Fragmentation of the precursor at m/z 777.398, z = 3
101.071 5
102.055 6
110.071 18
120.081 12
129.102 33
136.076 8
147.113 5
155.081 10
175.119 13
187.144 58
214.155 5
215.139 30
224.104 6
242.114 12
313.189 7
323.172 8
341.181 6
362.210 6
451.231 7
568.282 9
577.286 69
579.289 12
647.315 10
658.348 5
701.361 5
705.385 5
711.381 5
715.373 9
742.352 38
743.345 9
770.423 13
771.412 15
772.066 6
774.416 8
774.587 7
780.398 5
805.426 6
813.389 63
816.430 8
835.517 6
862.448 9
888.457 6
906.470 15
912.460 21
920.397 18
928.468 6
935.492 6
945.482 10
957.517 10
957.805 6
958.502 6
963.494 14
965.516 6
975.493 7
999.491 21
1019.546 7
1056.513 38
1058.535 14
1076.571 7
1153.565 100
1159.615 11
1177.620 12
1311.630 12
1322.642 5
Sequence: TLFTKNGGSIGTPGSVAYQFER
Confidence: 99%
Modified residues: none; Intensity explained: 69%; Backbone bonds with an ion: 14 of 21; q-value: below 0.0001; Source protein: Probable transcriptional regulatory protein Amuc_0709 (Amuc_0709, B2UQ11); Organism: Akkermansia muciniphila; Precursor neutral mass: 2329.172 Da; Order taken from the database: T1-L2, T4-S9, F20-E21
Peak identities:
101.071 5 immonium Q
102.055 6 immonium E
110.071 18 ?
120.081 12 immonium F
129.102 33 ?
136.076 8 immonium Y
147.113 5 ?
155.081 10 int(PG)
175.119 13 y1
187.144 58 a2
214.155 5 ?
215.139 30 b2
224.104 6 int(PGS-18)
242.114 12 int(PGS)
313.189 7 ?
323.172 8 ?
341.181 6 int(PGSV)
362.210 6 b3
451.231 7 y3
568.282 9 y10-18^2
577.286 69 y10^2
579.289 12 y4
647.315 10 y12-18^2
658.348 5 ?
701.361 5 b15-17^2
705.385 5 ?
711.381 5 ?
715.373 9 ?
742.352 38 y5
743.345 9 ?
770.423 13 ?
771.412 15 ?
772.066 6 ?
774.416 8 ?
774.587 7 ?
780.398 5 ?
805.426 6 ?
813.389 63 y6
816.430 8 ?
835.517 6 ?
862.448 9 ?
888.457 6 b9-18
906.470 15 b9
912.460 21 y7
920.397 18 ?
928.468 6 ?
935.492 6 ?
945.482 10 ?
957.517 10 ?
957.805 6 ?
958.502 6 ?
963.494 14 ?
965.516 6 ?
975.493 7 ?
999.491 21 y8
1019.546 7 b10
1056.513 38 y9
1058.535 14 y20^2
1076.571 7 b11
1153.565 100 y10
1159.615 11 b12-18
1177.620 12 b12
1311.630 12 y12
1322.642 5 ?

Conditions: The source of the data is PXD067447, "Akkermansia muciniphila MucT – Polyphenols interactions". The sample was sourced from Akkermansia muciniphila ATCC BAA-835. Sample conditions: strain: MucT (ATCC BAA-835); material: cells; medium: basal medium; treatment: vehicle control; time: 12 h. The enzyme used for digestion was trypsin. The fragmentation method was HCD, and the measurements were made on Orbitrap Exploris 480.